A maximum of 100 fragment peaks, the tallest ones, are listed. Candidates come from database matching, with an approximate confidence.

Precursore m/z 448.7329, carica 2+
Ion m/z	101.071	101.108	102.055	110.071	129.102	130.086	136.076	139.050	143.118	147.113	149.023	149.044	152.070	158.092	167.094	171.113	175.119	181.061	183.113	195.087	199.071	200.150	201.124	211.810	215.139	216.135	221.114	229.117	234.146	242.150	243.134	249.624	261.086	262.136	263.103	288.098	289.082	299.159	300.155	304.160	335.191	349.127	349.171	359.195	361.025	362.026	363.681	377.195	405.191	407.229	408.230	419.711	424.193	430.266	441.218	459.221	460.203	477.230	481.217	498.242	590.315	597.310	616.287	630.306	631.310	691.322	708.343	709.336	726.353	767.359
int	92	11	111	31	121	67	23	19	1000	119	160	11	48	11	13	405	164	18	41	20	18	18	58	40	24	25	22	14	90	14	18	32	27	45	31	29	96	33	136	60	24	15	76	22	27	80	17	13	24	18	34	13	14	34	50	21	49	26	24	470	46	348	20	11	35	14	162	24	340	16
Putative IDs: {"GLEVGHER": "firm"}
Mods: none; Calculated mass: 895.4512 Da; Intensity explained: 66%; Cleavages seen: 6 of 7; Organism: Bacillus subtilis; Measured neutral mass: 895.451 Da; Residues whose order the peaks leave open: G1-L2
Assigned peaks: 102.055 -> immonium E, 110.071 -> immonium H, 143.118 -> a2, 158.092 -> y1-17, 167.094 -> int(GH-28), 171.113 -> b2, 175.119 -> y1, 195.087 -> int(GH), 201.124 -> int(EV-28), 215.139 -> int(LE-28), 229.117 -> int(EV), 243.134 -> int(LE), 249.624 -> y4^2, 299.159 -> y5^2, 300.155 -> b3, 304.160 -> y2, 363.681 -> y6^2, 424.193 -> y3-17, 441.218 -> y3, 481.217 -> y4-17, 498.242 -> y4, 597.310 -> y5, 708.343 -> y6-18, 726.353 -> y6

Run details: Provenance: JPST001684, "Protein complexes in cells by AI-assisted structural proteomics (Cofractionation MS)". Organism(s): Bacillus subtilis subsp. subtilis str. 168. The sample: strain: 168. The peptides come from proteins digested with trypsin. Run on Q Exactive.